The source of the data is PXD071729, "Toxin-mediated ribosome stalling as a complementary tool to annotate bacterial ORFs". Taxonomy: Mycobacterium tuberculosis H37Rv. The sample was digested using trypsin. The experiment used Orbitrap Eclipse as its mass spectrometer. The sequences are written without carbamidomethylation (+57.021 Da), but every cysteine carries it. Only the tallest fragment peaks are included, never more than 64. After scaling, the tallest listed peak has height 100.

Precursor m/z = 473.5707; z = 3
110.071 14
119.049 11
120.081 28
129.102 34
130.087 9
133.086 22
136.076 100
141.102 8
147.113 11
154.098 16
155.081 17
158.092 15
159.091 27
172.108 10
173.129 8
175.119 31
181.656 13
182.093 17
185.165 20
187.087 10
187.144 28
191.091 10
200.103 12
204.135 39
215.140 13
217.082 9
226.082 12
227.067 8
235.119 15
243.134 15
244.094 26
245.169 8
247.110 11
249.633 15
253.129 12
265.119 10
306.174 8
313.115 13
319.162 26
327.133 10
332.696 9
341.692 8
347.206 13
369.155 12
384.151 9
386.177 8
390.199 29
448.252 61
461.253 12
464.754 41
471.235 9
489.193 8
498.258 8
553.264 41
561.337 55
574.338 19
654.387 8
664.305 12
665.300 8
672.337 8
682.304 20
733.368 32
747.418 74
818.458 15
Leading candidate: LKGAGFYEYADGK
Match confidence: high
PTMs: none; Formula: C66H95N15O20; Calculated monoisotopic mass: 1417.6878 Da; Precursor mass error: +1.8 ppm; Intensity explained: 32%; Neutral mass: 1417.690 Da; Residues whose order the peaks leave open: L1-F6
Annotated peaks:
mz,ion
147.113,y1+ +K
204.135,y2+ +G
319.162,y3+ +D
390.199,y4+ +A
553.264,y5+ +Y
682.304,y6+ +E
574.338,b6+
129.102,y1-H2O+
130.087,y1-NH3+
187.087,y4-NH3++
141.102,b3-H2O++
244.094,int(ADG)
120.081,immonium F
136.076,immonium Y